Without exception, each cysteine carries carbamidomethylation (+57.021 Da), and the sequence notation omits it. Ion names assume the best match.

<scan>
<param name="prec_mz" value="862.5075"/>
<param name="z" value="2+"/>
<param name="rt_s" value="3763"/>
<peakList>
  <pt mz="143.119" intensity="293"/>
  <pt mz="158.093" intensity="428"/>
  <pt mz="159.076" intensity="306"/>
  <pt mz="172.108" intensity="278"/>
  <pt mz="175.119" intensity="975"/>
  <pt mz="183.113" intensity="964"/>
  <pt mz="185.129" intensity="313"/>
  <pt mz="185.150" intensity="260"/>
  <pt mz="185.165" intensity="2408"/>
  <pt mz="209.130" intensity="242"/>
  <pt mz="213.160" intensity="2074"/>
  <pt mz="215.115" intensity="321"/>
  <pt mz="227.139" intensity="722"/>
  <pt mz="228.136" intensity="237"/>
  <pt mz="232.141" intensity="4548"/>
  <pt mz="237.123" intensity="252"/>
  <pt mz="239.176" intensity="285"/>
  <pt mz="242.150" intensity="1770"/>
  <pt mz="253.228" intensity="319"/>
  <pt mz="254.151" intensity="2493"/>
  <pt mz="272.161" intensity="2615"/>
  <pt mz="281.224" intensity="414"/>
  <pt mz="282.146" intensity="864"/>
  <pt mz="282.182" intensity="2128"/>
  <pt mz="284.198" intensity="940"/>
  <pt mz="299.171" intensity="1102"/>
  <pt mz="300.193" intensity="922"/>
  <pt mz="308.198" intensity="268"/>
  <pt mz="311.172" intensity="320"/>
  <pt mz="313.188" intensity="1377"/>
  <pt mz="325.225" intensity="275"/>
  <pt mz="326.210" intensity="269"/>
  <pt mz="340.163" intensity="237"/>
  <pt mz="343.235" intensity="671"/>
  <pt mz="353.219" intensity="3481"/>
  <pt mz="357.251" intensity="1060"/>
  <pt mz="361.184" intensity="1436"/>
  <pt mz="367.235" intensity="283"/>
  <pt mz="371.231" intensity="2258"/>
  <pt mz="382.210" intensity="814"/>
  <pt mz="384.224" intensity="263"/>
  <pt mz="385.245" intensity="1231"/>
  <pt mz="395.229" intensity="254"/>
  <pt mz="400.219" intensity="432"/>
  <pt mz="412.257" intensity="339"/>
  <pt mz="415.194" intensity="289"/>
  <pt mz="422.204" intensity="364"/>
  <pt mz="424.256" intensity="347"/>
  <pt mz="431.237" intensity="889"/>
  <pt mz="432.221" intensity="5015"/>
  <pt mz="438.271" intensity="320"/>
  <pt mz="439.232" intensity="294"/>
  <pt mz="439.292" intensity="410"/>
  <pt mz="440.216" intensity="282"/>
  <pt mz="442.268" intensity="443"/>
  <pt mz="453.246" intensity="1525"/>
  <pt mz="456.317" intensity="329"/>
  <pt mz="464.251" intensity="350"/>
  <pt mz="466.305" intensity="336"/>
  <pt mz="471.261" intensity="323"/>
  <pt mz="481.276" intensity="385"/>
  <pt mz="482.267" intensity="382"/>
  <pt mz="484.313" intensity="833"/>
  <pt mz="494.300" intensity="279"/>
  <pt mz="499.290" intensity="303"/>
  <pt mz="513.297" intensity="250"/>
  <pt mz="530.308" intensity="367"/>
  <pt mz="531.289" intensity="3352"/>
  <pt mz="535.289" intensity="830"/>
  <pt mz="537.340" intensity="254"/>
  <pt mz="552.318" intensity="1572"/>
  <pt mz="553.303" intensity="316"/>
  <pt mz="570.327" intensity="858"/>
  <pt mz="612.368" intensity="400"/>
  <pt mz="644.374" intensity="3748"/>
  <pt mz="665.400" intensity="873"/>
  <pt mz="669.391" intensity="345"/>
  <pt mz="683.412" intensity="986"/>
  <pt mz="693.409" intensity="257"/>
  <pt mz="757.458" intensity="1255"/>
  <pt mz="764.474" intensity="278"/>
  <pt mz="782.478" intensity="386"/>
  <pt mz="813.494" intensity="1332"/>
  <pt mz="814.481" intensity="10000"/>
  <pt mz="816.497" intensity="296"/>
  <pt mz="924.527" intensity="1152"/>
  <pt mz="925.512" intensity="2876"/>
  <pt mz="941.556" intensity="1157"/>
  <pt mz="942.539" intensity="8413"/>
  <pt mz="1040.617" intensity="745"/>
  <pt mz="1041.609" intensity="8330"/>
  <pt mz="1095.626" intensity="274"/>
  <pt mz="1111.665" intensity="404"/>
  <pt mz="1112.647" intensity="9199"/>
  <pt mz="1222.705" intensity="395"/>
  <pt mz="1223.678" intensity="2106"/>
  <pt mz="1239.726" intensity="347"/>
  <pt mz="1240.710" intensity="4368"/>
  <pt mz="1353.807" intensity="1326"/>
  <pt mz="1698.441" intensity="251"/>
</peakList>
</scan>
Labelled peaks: y1 (175.119); y2 (232.141); y3 (361.184); y4 (432.221); y5 (531.289); y6 (644.374); y7 (757.458); y8 (814.481); y9 (942.539); y10 (1041.609); y11 (1112.647); y12 (1240.710); b2 (213.160); b3 (300.193); b4 (371.231); b5 (484.313); b6 (612.368); b7 (683.412); b8 (782.478); y1-17 (158.093); y2-17 (215.115); y4-17 (415.194); y9-17 (925.512); y11-17 (1095.626); y12-17 (1223.678); b3-18 (282.182); b4-18 (353.219); b5-18 (466.305); b7-18 (665.400); b8-18 (764.474); a2 (185.165); a4 (343.235); a5 (456.317); int(SA) (159.076); int(AL) (185.129); int(VQ) (228.136); int(LQ) (242.150); int(LSA-18) (254.151); int(LSA) (272.161); int(GLL) (284.198); int(QAV) (299.171); int(ALQ) (313.188); int(ALQA) (384.224); int(LSAL) (385.245); int(SALQ) (400.219); int(LQAV) (412.257)
Leading candidate: VLSALQAVQGLLVAQ(+0.98)GR, probability 99%
Formula: C76H134N22O23; Theoretical neutral mass: 1722.9992 Da; Share of listed intensity explained: 78%; Bond coverage: 15 of 16; From protein: Angiotensinogen (AGT, P01019); Location: 171-187; Species: Homo sapiens; Observed mass: 1723.000 Da

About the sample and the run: Biological source: Homo sapiens. Proteolytic enzyme: trypsin. Acquired with HCD fragmentation.